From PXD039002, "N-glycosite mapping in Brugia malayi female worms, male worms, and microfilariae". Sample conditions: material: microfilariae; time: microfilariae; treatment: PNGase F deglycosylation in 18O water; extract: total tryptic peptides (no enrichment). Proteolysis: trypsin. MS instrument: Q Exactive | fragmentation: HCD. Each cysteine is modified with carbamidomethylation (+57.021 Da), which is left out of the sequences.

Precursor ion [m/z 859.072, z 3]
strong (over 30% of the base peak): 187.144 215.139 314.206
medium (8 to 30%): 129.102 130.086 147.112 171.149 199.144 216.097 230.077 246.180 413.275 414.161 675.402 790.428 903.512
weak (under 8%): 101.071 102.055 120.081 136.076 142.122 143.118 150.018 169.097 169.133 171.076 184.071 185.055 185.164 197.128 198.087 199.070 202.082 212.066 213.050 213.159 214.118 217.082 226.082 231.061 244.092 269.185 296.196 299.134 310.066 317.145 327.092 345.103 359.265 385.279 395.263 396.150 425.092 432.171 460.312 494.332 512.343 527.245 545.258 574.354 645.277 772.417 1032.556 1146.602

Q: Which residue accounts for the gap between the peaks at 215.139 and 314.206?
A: The two peaks differ by 99.067; this matches valine (V), residue mass 99.068.

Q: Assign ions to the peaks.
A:
147.11 → y1 +K
246.18 → y2 +V
359.27 → y3 +I
460.31 → y4 +T
574.35 → y5 +N
675.40 → y6 +T
790.43 → y7 +D
903.51 → y8 +I
1032.56 → y9 +E
1146.60 → y10 +N
215.14 → b2 +TI
314.21 → b3 +V
413.28 → b4 +V
512.34 → b5 +V
129.10 → y1-H2O
130.09 → y1-NH3
772.42 → y7-H2O
197.13 → b2-H2O
296.20 → b3-H2O
395.26 → b4-H2O
494.33 → b5-H2O
187.14 → a2
385.28 → a4
171.15 → VV-CO internal
185.16 → IV-CO internal
198.09 → TN-H2O internal
199.07 → DT-H2O internal
199.14 → VV internal
202.08 → ND-CO internal
213.16 → IV internal
214.12 → VN internal
216.10 → TN internal
217.08 → DT internal
226.08 → NE-H2O internal
230.08 → ND internal
231.06 → DD internal
244.09 → NE internal
299.13 → TNT-H2O internal
317.15 → TNT internal
345.10 → NDD internal
432.17 → DTNT internal
102.06 → imm. E

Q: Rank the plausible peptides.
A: TIVVVNDDDNDNDNEIDTNTIVK
P(correct): 0.99